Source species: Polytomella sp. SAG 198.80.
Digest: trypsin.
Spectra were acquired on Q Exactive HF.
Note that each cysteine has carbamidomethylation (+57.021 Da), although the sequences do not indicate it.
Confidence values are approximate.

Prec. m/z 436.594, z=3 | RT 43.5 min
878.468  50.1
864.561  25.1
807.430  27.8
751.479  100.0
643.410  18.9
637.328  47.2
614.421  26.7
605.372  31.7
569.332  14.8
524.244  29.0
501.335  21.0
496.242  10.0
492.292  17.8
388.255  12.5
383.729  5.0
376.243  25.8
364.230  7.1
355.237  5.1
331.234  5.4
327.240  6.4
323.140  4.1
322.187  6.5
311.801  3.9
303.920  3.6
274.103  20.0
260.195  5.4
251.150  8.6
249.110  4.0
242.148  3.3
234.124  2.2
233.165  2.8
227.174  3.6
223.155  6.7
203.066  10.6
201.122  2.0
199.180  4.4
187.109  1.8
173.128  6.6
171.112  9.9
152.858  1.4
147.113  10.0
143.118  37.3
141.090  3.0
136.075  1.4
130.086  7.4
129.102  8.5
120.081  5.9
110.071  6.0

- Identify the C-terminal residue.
  It is lysine (K).

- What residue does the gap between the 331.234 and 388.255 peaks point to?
  A gap of 57.021 fits glycine (G), residue mass 57.021.

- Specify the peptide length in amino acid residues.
  Residue count: 13.

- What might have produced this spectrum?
  1. AVSDALHLLGALK, probability 99%

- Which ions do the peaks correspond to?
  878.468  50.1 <n/a>
864.561  25.1 <y8>
807.430  27.8 <b8>
751.479  100.0 <y7>
643.410  18.9 <n/a>
637.328  47.2 <n/a>
614.421  26.7 <y6>
605.372  31.7 <n/a>
569.332  14.8 <y11^2>
524.244  29.0 <n/a>
501.335  21.0 <y5>
496.242  10.0 <n/a>
492.292  17.8 <n/a>
388.255  12.5 <y4>
383.729  5.0 <n/a>
376.243  25.8 <y7^2>
364.230  7.1 <int. LHL>
355.237  5.1 <n/a>
331.234  5.4 <y3>
327.240  6.4 <n/a>
323.140  4.1 <n/a>
322.187  6.5 <int. ALH>
311.801  3.9 <n/a>
303.920  3.6 <n/a>
274.103  20.0 <int. SDA>
260.195  5.4 <y2>
251.150  8.6 <int. LH>
249.110  4.0 <n/a>
242.148  3.3 <int. LGA>
234.124  2.2 <n/a>
233.165  2.8 <n/a>
227.174  3.6 <int. LL>
223.155  6.7 <int. LH-CO>
203.066  10.6 <int. SD>
201.122  2.0 <n/a>
199.180  4.4 <int. LL-CO>
187.109  1.8 <int. VS>
173.128  6.6 <n/a>
171.112  9.9 <b2>
152.858  1.4 <n/a>
147.113  10.0 <y1>
143.118  37.3 <a2>
141.090  3.0 <n/a>
136.075  1.4 <n/a>
130.086  7.4 <y1-NH3>
129.102  8.5 <y1-H2O>
120.081  5.9 <n/a>
110.071  6.0 <H immonium>

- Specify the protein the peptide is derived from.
  Ribosomal RNA-processing protein 12-like conserved domain-containing protein (PPAR00522_LOCUS19090, A0A7S0VI80, Polytomella parva), residues 101 to 113.

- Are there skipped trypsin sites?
  No site was missed.